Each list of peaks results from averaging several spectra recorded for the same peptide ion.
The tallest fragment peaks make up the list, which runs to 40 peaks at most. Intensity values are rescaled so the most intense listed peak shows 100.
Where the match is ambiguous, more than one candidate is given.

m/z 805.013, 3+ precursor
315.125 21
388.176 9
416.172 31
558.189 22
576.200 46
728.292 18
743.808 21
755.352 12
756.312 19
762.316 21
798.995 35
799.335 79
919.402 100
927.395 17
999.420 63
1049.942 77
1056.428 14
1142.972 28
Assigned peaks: 755.35 [y6]; 927.40 [y8 +GD]; 1056.43 [y9 +E]; 728.29 [y12^2 +HDF]; 919.40 [y16^2]; 999.42 [y17^2 +C[Carbamidomethyl]]; 1049.94 [y18^2 +T]; 1142.97 [y20^2 +GE]; 762.32 [y20^3]; 315.13 [b4]; 416.17 [b5 +T]; 576.20 [b6 +C[Carbamidomethyl]]; 743.81 [b14^2]; 558.19 [b6-H2O]; 388.18 [a5]; 799.00 [parent-H2O^3]; 799.34 [parent-NH3^3]
Suggested sequence: GAGETC[Carbamidomethyl]PTAIHDFEGDQTYSEK 0.90
PTMs: carbamidomethylation on C6

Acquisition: The sample analysed here came from Zea mays. The data were collected using CID fragmentation.